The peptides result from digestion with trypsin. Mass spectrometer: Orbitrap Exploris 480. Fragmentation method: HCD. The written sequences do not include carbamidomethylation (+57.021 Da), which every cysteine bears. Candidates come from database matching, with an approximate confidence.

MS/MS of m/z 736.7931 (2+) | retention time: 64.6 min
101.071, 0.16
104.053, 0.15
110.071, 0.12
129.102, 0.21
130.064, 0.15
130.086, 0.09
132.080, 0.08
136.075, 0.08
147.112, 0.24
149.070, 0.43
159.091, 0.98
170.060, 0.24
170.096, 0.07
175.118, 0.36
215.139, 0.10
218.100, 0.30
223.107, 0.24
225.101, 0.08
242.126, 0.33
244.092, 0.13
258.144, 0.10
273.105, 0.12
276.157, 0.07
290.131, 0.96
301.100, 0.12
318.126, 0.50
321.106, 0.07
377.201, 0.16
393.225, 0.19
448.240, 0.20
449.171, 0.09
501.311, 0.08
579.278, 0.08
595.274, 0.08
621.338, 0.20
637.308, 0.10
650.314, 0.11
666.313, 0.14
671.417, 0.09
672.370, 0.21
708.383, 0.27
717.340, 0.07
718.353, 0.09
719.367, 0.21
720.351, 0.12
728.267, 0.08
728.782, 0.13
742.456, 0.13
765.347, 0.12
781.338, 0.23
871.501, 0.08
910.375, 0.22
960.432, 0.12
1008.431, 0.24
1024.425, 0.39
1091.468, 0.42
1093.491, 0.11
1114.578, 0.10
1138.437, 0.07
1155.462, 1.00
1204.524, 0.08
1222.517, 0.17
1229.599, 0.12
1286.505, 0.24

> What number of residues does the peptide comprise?
The peptide has 12 residues.

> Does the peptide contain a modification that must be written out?
Yes, the peptide has oxidation on M8.

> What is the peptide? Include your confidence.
{"WMMNEDAM[Oxidation]ATEK": 0.99}

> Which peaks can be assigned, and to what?
104.053 (immonium M); 129.102 (y1-H2O); 130.086 (y1-NH3); 147.112 (y1); 159.091 (immonium W); 244.092 (int. NE); 258.144 (y2-H2O); 276.157 (y2); 290.131 (a2); 318.126 (b2); 377.201 (y3); 448.240 (y4); 449.171 (b3); 595.274 (y5); 666.313 (y6); 717.340 (y7-CH4SO); 781.338 (y7); 910.375 (y8); 1024.425 (y9); 1091.468 (y10-CH4SO); 1138.437 (y10-NH3); 1155.462 (y10); 1286.505 (y11)
Probable second peptide in the scan: GANDDQEAGINIVR/2 at m/z 736.36, with 175.118 (y1); 501.311 (y4); 671.417 (y6); 742.456 (y7); 871.501 (y8); 1114.578 (y10)